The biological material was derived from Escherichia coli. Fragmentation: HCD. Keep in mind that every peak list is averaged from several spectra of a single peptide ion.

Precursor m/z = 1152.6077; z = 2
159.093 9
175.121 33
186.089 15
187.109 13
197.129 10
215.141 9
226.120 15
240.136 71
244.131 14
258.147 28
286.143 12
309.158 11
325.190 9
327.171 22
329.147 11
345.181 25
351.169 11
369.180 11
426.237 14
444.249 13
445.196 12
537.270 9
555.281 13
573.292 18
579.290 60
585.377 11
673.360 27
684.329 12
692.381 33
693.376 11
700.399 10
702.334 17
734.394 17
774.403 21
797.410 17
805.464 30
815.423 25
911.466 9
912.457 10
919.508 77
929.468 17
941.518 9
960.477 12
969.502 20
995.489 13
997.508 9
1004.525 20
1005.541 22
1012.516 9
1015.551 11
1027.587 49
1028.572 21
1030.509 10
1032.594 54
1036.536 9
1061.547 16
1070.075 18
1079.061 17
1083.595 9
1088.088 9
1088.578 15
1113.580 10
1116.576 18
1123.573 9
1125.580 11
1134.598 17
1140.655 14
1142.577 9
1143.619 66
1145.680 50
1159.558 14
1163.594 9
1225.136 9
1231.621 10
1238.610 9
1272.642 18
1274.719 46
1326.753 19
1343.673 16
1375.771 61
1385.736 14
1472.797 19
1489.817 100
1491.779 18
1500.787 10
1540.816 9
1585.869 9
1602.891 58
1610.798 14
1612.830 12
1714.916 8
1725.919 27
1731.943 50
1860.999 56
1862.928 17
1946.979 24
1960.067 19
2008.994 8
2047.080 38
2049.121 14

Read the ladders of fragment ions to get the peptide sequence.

Neutral mass 2303.201 Da (precursor m/z 1152.6077, 2+).

y series | from C-terminus | start H2O + H+ (19.018):
y? 579.290: +560.272 = a gap that this step does not resolve
y? 692.381: +113.091 = L/I
y? 805.464: +113.083 = L/I
y? 919.508: +114.044 = N
y? 1032.594: +113.086 = L/I
y? 1145.680: +113.086 = L/I
y? 1274.719: +129.039 = E
y? 1375.771: +101.052 = T
y? 1489.817: +114.046 = N
y? 1602.891: +113.074 = L/I
y? 1731.943: +129.052 = E
y? 1860.999: +129.056 = E
y? 1960.067: +99.068 = V
y? 2047.080: +87.013 = S
From the last y ion to the intact peptide (MH+): 257.13 = a gap that may be A + W, or E + K (this step gives no order)

b ions: N-terminus first, starting mass one proton (1.007):
b2 258.147: +257.140 = a gap that may be E + K, or R + T (this step gives no order)
b3 345.181: +87.034 = S
b4 444.249: +99.068 = V
b5 573.292: +129.043 = E
b6 702.334: +129.042 = E
b7 815.423: +113.089 = L/I
b8 929.468: +114.045 = N
b9 1030.509: +101.041 = T
b10 1159.558: +129.049 = E
b11 1272.642: +113.084 = L/I
b12 1385.736: +113.094 = L/I

So far the sequence reads [257.140 Da]SVEELNTELLNLL[560.272 Da], with masses in place of the unread parts. Each L may be isoleucine.

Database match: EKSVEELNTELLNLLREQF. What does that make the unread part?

Gap 257.140 -> EK (257.138)
Gap 560.272 -> REQF (560.271)
The whole peptide comes to 2303.201 Da, against 2303.201 measured.

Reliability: 99%
Interpreted peaks: 187.109 [int. SV]; 240.136 [b2-H2O]; 258.147 [b2]; 327.171 [b3-H2O]; 345.181 [b3]; 426.237 [b4-H2O]; 444.249 [b4]; 445.196 [int. SVEE]; 555.281 [b5-H2O]; 573.292 [b5]; 579.290 [y4]; 684.329 [b6-H2O]; 692.381 [y5]; 693.376 [b12^2]; 702.334 [b6]; 797.410 [b7-H2O]; 805.464 [y6]; 815.423 [b7]; 911.466 [b8-H2O]; 919.508 [y7]; 929.468 [b8]; 941.518 [b16^2]; 1012.516 [b9-H2O]; 1015.551 [y8-NH3]; 1030.509 [b9]; 1032.594 [y8]; 1061.547 [b18-NH3^2]; 1070.075 [b18^2]; 1088.088 [y18^2]; 1088.578 [y18^2 iso1]; 1143.619 [p-H2O^2]; 1145.680 [y9]; 1159.558 [b10]; 1272.642 [b11]; 1274.719 [y10]; 1375.771 [y11]; 1385.736 [b12]; 1472.797 [y12-NH3]; 1489.817 [y12]; 1585.869 [y13-NH3]; 1602.891 [y13]; 1612.830 [b14]; 1714.916 [y14-NH3]; 1725.919 [b15]; 1731.943 [y14]; 1860.999 [y15]; 1960.067 [y16]; 2047.080 [y17]